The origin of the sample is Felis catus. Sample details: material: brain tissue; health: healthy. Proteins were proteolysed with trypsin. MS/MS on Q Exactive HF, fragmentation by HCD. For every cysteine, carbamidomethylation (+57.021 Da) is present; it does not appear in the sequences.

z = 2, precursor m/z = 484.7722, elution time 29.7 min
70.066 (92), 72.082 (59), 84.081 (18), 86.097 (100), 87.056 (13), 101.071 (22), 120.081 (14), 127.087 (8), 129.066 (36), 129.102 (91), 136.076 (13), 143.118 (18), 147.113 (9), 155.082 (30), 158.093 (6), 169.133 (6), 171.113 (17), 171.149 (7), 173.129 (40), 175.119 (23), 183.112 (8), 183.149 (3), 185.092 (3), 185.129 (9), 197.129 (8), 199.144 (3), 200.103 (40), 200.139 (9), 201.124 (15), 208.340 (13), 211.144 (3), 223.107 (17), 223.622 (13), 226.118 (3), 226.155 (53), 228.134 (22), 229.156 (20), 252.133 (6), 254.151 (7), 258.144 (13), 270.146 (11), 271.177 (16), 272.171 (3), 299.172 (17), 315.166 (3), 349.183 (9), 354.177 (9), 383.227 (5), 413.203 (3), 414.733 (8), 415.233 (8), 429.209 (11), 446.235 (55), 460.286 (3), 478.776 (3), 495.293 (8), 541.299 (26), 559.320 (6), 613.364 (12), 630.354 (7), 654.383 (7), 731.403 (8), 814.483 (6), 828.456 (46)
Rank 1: SLNLPPEAK
Estimated probability: 95%
Lower-ranked matches: -
Formula: C43H73N11O14 | Theoretical neutral mass: 967.5338 Da | Bond coverage: 4 of 8 | Protein: Amyloid beta precursor protein binding family A member 2 (APBA2, A0ABI7X915) | Taxon: Felis catus
Fragment ions:
immonium P: 70.066
immonium K-NH3: 84.081
immonium L/I: 86.097
immonium N: 87.056
y1-H2O: 129.102
y1: 147.113
a2: 173.129
b2-H2O: 183.112
y2-H2O: 200.139
b2: 201.124
b3: 315.166
y5: 541.299
y6: 654.383
Looks chimeric with: AGAVVPKPTALPSSR (3+), giving b2 129.066, y1 175.119, b3 200.103, b4 299.172, y3 349.183, y4 446.235, b6 495.293, y5 559.320, y6 630.354, y7 731.403, y8 828.456